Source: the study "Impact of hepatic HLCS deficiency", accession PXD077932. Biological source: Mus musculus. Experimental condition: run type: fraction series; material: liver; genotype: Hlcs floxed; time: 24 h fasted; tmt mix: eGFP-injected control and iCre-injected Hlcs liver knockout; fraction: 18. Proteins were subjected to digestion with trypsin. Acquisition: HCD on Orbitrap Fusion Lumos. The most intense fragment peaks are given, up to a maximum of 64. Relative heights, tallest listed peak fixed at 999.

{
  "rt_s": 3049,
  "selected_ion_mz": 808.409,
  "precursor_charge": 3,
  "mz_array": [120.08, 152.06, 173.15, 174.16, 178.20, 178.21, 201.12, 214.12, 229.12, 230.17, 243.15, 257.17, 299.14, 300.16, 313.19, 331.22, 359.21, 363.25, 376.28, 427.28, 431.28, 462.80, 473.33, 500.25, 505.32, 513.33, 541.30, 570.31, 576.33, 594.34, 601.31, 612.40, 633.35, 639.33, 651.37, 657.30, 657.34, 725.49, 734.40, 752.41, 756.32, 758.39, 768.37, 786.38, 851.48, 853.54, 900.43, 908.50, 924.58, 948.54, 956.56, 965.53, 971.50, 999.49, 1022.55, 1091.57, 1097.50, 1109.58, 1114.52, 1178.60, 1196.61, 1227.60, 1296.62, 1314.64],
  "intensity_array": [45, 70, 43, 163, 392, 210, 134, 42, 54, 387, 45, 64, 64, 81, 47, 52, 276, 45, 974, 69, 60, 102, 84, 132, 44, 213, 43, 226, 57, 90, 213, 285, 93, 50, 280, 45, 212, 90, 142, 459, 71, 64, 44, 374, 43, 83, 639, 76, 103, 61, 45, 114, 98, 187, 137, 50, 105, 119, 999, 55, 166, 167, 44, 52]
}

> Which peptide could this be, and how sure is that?
- [+229.1629]-EPNSENVDISSGGGVTGW[+31.9898]K[+229.1629] | 90%

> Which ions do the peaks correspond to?
201.12,IS internal
214.12,NV internal
229.12,DI internal
230.17,whole tag
299.14,PNS internal
331.22,a1
359.21,b1
376.28,y1
570.31,b3
576.33,y2-H2O
594.34,y2
633.35,y3-H2O
639.33,b4-H2O
651.37,y3
657.34,b4
734.40,y4-H2O
752.41,y4
758.39,a5
768.37,b5-H2O
786.38,b5
851.48,y5
900.43,b6
908.50,y6
965.53,y7
971.50,a7
999.49,b7
1022.55,y8
1091.57,y9-H2O
1097.50,b8-NH3
1109.58,y9
1114.52,b8
1178.60,y10-H2O
1196.61,y10
1227.60,b9
1296.62,b10-H2O
1314.64,b10

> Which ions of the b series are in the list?
b1, b3, b4, b5, b6, b7, b8, b9 and b10.